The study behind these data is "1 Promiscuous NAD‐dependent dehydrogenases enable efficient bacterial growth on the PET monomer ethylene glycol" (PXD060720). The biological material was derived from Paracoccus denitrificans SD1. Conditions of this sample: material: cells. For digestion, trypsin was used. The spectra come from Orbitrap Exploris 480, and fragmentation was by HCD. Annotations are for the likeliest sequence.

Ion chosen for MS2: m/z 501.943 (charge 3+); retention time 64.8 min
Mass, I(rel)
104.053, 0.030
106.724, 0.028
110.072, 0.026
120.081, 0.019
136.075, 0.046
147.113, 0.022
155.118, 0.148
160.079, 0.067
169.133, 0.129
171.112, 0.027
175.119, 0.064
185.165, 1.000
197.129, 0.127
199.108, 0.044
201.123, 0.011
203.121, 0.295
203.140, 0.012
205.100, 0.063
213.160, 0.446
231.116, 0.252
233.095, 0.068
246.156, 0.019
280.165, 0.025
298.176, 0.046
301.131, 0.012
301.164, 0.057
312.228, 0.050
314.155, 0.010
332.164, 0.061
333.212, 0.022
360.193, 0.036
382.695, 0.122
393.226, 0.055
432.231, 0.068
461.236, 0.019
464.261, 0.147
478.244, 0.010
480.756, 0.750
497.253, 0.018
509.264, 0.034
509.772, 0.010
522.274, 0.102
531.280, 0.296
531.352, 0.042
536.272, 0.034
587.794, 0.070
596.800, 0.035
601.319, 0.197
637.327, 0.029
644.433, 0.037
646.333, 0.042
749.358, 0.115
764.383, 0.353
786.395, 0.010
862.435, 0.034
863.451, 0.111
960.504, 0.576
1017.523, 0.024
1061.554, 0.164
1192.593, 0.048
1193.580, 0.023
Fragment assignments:
  185.165 a2
  480.756 y8 2+
  960.504 y8
  213.160 b2
  764.383 y6
  531.280 y9 2+
  203.121 internal-VM-CO
  231.116 internal-VM
  601.319 y5
  1061.554 y9
  464.261 y4
  169.133 internal-PV-CO
  197.129 internal-PV
  382.695 y6 2+
  863.451 y7
  522.274 y9-H2O 2+
  587.794 y10-H2O 2+
  233.095 internal-MT
  432.231 y7 2+
  175.119 y1
  205.100 internal-MT-CO
  332.164 internal-VMT
  301.164 y5 2+
  393.226 y3
  312.228 b3
  1192.593 y10
  136.075 immonium Y
  298.176 internal-TPV
  199.108 internal-TP
  646.333 y11 2+
  360.193 internal-PVY
  596.800 y10 2+
  104.053 immonium M
  637.327 y11-H2O 2+
  171.112 internal-TP-CO
  110.072 immonium H
  280.165 internal-TPV-H2O
  461.236 internal-TPVY
  120.081 immonium F
  246.156 y2
  497.253 internal-PVYH
  301.131 internal-YH
  314.155 internal-VMT-H2O
Top candidate: VIVMTPVYHAFAR (confidence 0.99)
Backbone bonds with an ion: 11 of 12 | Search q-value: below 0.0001 | From protein: cysteine-S-conjugate beta-lyase (Pden_0648, A1AZR6) | Residues: 117-129 | Residues whose order the peaks leave open: V1-I2
Probably mixed in: RYASVGDIIVVSVK, 3+, precursor 502.63. Ions: y1 147.113, y3 333.212, b4 478.244, y5 531.352, y6 644.433, b7 749.358, b8 862.435